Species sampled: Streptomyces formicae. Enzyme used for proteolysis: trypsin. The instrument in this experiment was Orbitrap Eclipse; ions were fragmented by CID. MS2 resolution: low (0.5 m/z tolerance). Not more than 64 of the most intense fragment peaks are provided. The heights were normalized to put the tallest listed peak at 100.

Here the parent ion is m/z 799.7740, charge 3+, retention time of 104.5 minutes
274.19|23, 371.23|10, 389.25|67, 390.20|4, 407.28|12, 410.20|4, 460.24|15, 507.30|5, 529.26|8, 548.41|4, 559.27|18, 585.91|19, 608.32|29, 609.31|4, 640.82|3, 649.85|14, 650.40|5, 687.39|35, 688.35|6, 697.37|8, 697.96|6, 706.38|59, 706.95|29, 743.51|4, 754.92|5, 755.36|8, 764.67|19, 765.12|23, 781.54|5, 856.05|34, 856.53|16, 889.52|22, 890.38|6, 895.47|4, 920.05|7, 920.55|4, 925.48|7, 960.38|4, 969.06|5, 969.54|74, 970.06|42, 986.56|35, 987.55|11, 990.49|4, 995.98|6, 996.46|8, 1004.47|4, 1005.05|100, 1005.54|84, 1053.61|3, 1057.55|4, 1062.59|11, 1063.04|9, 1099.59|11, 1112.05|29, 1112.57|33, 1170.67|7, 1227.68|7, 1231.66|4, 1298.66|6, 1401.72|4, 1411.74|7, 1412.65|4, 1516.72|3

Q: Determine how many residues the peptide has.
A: Residue count: 19.

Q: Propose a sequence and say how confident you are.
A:
1. (tmtpro)-SDTPPSPALQLWLQVADVR (prob. 99%)

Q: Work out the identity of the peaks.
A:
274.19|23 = y2, 371.23|10 = y3-H2O, 389.25|67 = y3, 390.20|4 = y3 M+1, 407.28|12 = ?, 410.20|4 = ?, 460.24|15 = y4, 507.30|5 = b2, 529.26|8 = b8++, 548.41|4 = ?, 559.27|18 = y5, 585.91|19 = b9++, 608.32|29 = b3, 609.31|4 = b3 M+1, 640.82|3 = b10-H2O++, 649.85|14 = b10++, 650.40|5 = ?, 687.39|35 = y6, 688.35|6 = y6 M+1, 697.37|8 = ?, 697.96|6 = ?, 706.38|59 = y12++ or b11++, 706.95|29 = ?, 743.51|4 = ?, 754.92|5 = ?, 755.36|8 = y13++, 764.67|19 = ?, 765.12|23 = ?, 781.54|5 = ?, 856.05|34 = b13++, 856.53|16 = ?, 889.52|22 = b6, 890.38|6 = b6 M+1, 895.47|4 = y16++, 920.05|7 = b14++, 920.55|4 = ?, 925.48|7 = ?, 960.38|4 = ?, 969.06|5 = ?, 969.54|74 = b15++, 970.06|42 = ?, 986.56|35 = y8 or b7, 987.55|11 = ?, 990.49|4 = ?, 995.98|6 = ?, 996.46|8 = ?, 1004.47|4 = ?, 1005.05|100 = b16++, 1005.54|84 = ?, 1053.61|3 = b17-H2O++, 1057.55|4 = b8, 1062.59|11 = b17++, 1063.04|9 = ?, 1099.59|11 = y9, 1112.05|29 = ?, 1112.57|33 = b18++, 1170.67|7 = b9, 1227.68|7 = y10, 1231.66|4 = ?, 1298.66|6 = b10, 1401.72|4 = ?, 1411.74|7 = ?, 1412.65|4 = ?, 1516.72|3 = ?